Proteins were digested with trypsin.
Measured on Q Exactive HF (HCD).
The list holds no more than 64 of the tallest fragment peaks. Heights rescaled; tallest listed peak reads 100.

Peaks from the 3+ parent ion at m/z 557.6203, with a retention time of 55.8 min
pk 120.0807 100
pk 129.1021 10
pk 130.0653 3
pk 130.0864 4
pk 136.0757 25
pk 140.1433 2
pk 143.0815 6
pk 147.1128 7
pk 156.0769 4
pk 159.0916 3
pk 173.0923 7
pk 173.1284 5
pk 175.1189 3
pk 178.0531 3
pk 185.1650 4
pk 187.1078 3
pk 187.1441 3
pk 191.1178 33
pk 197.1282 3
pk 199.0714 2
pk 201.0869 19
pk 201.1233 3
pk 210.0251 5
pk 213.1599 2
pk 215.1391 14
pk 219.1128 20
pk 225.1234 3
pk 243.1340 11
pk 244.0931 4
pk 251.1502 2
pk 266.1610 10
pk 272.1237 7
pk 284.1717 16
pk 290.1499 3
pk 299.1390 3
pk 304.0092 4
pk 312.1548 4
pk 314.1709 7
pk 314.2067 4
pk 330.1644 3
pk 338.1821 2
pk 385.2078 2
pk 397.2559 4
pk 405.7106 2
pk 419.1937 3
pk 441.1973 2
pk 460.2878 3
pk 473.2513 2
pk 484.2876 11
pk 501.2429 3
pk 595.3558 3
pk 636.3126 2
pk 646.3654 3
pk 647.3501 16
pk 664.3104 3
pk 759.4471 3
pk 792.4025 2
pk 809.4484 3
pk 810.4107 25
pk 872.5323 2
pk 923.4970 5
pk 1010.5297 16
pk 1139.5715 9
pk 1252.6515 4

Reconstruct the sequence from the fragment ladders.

Precursor neutral mass is 1669.839 Da (m/z 557.6203, charge state 3+).

y series, read from the C-terminus, beginning at water plus a proton (19.018):
y1 147.1128: +128.0950 = K
y2 284.1717: +137.0589 = H
y3 397.2559: +113.0842 = L/I
y4 484.2876: +87.0317 = S
y5 647.3501: +163.0625 = Y
y6 810.4107: +163.0606 = Y
y7 923.4970: +113.0863 = L/I
y8 1010.5297: +87.0327 = S
y9 1139.5715: +129.0418 = E
y10 1252.6515: +113.0800 = L/I
Spacing between the final y ion and MH+: 418.19 = unidentified residues

b series read N-terminus first; origin at a proton (1.007):
b2 219.1128: +218.1055 = a gap that could be A + F
b3 290.1499: +71.0371 = A
b4 419.1937: +129.0438 = E

Combined: {218.1055}AELESLYYSLHK. These steps give only the mass of each gap. Mass does not tell L from I, so L stands for either.

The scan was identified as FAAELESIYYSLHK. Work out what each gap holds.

- FA: calculated 218.106, observed 218.1055
The whole peptide comes to 1669.835 Da, against 1669.839 measured.

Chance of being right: 99%
Assigned peaks: 120.08 Imm-F, 129.10 y(1)-H2O, 130.09 y(1)-NH3, 136.08 Imm-Y, 143.08 internal AA, 147.11 y(1), 173.09 internal AE-CO, 173.13 internal SI-CO, 191.12 a(2), 201.09 internal AE, 201.12 internal SI, 215.14 internal EL-CO, 219.11 b(2), 225.12 internal EL-H2O, 243.13 internal EL, 251.15 internal LH, 266.16 y(2)-H2O, 272.12 internal AAE, 284.17 y(2), 290.15 b(3), 312.15 internal LES-H2O, 314.17 internal AEL, 330.16 internal LES, 338.18 internal SLH, 385.21 internal AAEL, 397.26 y(3), 405.71 y(6)^2, 419.19 b(4), 484.29 y(4), 501.24 internal YSLH, 647.35 y(5), 792.40 y(6)-H2O, 810.41 y(6), 923.50 y(7), 1010.53 y(8), 1139.57 y(9), 1252.65 y(10)